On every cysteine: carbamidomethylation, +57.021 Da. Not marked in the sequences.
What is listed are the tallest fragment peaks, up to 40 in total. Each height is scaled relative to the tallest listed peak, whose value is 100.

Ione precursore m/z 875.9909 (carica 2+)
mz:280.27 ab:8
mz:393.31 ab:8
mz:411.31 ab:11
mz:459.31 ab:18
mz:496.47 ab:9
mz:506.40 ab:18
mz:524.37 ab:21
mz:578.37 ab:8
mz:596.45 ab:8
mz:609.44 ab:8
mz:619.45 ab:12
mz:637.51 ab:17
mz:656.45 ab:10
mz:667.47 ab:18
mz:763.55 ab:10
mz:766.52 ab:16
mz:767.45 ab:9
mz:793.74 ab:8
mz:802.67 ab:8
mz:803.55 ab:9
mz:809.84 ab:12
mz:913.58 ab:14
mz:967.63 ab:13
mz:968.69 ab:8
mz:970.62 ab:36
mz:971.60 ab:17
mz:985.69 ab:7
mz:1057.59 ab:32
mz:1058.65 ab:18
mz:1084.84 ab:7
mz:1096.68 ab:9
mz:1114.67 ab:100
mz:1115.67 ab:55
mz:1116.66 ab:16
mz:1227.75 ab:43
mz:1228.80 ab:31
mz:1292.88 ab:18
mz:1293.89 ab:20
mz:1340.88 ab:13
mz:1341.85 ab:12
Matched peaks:
m/z 459.31: y(4)
m/z 596.45: y(5)
m/z 667.47: y(6)
m/z 766.52: y(7)
m/z 913.58: y(8)
m/z 970.62: y(9)
m/z 1057.59: y(10)
m/z 1114.67: y(11)
m/z 1227.75: y(12)
m/z 1340.88: y(13)
m/z 411.31: b(4)
m/z 524.37: b(5)
m/z 637.51: b(6)
m/z 985.69: b(10)
m/z 1084.84: b(11)
m/z 1292.88: b(13)
m/z 802.67: b(16)(2+)
m/z 578.37: y(5)-18
m/z 1096.68: y(11)-18
m/z 280.27: b(3)-18
m/z 393.31: b(4)-18
m/z 506.40: b(5)-18
m/z 619.45: b(6)-18
m/z 763.55: b(8)-18
m/z 967.63: b(10)-18
m/z 496.47: a(5)
m/z 609.44: a(6)
m/z 767.45: y(7) M+1
m/z 971.60: y(9) M+1
m/z 1058.65: y(10) M+1
m/z 1115.67: y(11) M+1
m/z 1228.80: y(12) M+1
m/z 1341.85: y(13) M+1
Likeliest peptide: PSILLLGSGFVAHPTLE, secure
Error: +0.4 ppm
Explained intensity: 88%
Backbone bonds with an ion: 11 of 16
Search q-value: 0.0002
Protein: Saccharopine dehydrogenase [NADP(+), L-glutamate-forming] (lys9, O59711)
Position in protein: 2-18
Neutral mass: 1749.967 Da
Stretches of unproven order: P1-L4, P14-L16

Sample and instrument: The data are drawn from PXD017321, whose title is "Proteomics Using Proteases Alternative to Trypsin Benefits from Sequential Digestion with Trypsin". Sample origin: Schizosaccharomyces pombe OY26. Conditions of this sample: strain: oy26; material: whole cell lysate; extract: in-gel digest with GluC. The sample was digested using Glu-C. Mass spectrometer: LTQ Orbitrap Elite. Fragmentation method: CID. The fragment scans are low resolution (about ±0.5 m/z).